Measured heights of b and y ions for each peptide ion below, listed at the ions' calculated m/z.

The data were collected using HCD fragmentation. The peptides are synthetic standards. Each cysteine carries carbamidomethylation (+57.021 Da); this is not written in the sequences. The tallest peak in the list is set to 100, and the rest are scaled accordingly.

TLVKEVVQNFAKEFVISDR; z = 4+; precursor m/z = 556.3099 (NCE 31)
175.119  11 "y_1"
215.139  32 "b_2"
245.635  8 "y_4(2+)"
290.146  5 "y_2"
377.178  66 "y_3"
449.274  6 "b_8(2+)"
490.262  100 "y_4"
571.345  9 "b_5"
589.330  33 "y_5"
606.325  4 "y_10(2+)"
637.011  3 "y_16(3+)"
663.346  20 "y_11(2+)"
670.034  6 "y_17(3+)"
670.413  39 "b_6"
727.375  5 "y_12(2+)"
736.399  27 "y_6"
743.917  3 "b_13(2+)"
769.482  27 "b_7"
776.910  4 "y_13(2+)"
817.451  6 "b_14(2+)"
865.441  21 "y_7"
890.965  6 "y_15(2+)"
897.540  13 "b_8"

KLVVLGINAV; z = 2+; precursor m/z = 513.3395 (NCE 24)
118.086  31 "y_1"
189.123  35 "y_2"
242.186  6 "b_2"
303.166  32 "y_3"
341.255  25 "b_3"
362.260  9 "b_7(2+)"
416.250  3 "y_4"
419.281  43 "b_8(2+)"
440.323  40 "b_4"
454.800  72 "b_9(2+)"
473.272  15 "y_5"
553.407  51 "b_5"
586.356  22 "y_6"
610.429  26 "b_6"
685.424  12 "y_7"
723.513  76 "b_7"
784.493  3 "y_8"
837.556  100 "b_8"
908.593  80 "b_9"

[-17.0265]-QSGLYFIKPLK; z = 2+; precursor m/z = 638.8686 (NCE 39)
147.113  25 "y_1"
199.071  3 "b_2"
260.197  13 "y_2"
357.250  100 "y_3"
369.177  44 "b_4"
373.252  3 "y_6(2+)"
454.784  3 "y_7(2+)"
485.345  22 "y_4"
532.240  14 "b_5"
598.429  10 "y_5"
679.309  3 "b_6"
745.497  14 "y_6"
908.560  8 "y_7"

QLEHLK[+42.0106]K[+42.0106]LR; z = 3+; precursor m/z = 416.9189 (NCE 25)
175.119  42 "y_1"
288.203  51 "y_2"
371.253  30 "y_5(2+)"
439.782  83 "y_6(2+)"
458.309  100 "y_3"
504.303  68 "y_7(2+)"
560.846  50 "y_8(2+)"
621.336  47 "b_5"
628.414  56 "y_4"
741.498  43 "y_5"
791.441  12 "b_6"

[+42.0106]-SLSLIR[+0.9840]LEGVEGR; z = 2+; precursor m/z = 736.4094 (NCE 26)
232.140  25 "y_2"
243.134  5 "b_2"
330.166  30 "b_3"
361.183  48 "y_3"
443.250  100 "b_4"
460.251  14 "y_4"
515.288  14 "y_9(2+)"
517.273  99 "y_5"
556.334  75 "b_5"
646.315  87 "y_6"
759.400  85 "y_7"
826.503  16 "b_7"
916.485  74 "y_8"
1029.569  53 "y_9"
1142.653  14 "y_10"
1229.685  5 "y_11"

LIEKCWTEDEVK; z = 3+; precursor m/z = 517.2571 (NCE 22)
147.113  1 "y_1"
227.175  14 "b_2"
246.181  4 "y_2"
360.674  1 "y_6(2+)"
415.715  1 "b_6(2+)"
466.239  2 "b_7(2+)"
490.251  2 "y_4"
588.274  1 "b_9(2+)"
597.777  5 "y_9(2+)"
619.293  8 "y_5"
662.298  100 "y_10(2+)"
718.840  27 "y_11(2+)"
720.341  6 "y_6"
830.423  1 "b_6"
906.420  2 "y_7"
1066.451  3 "y_8"

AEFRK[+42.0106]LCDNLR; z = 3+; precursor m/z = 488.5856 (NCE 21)
201.087  17 "b_2"
337.685  4 "b_5(2+)"
339.155  4 "y_5(2+)"
394.227  7 "b_6(2+)"
395.697  1 "y_6(2+)"
402.246  3 "y_3"
474.242  3 "b_7(2+)"
517.273  12 "y_4"
531.755  1 "b_8(2+)"
558.801  7 "y_8(2+)"
632.335  100 "y_9(2+)"
674.362  3 "b_5"
677.304  21 "y_5"
696.856  14 "y_10(2+)"
787.446  3 "b_6"
790.388  2 "y_6"

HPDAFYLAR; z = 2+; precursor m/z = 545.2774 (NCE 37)
175.119  44 "y_1"
235.119  63 "b_2"
246.156  7 "y_2"
350.146  2 "b_3"
359.240  9 "y_3"
421.183  2 "b_4"
476.748  9 "y_8(2+)"
522.303  21 "y_4"
568.251  2 "b_5"
669.372  21 "y_5"
731.315  3 "b_6"
740.409  100 "y_6"
844.399  1 "b_7"
855.436  65 "y_7"
952.489  99 "y_8"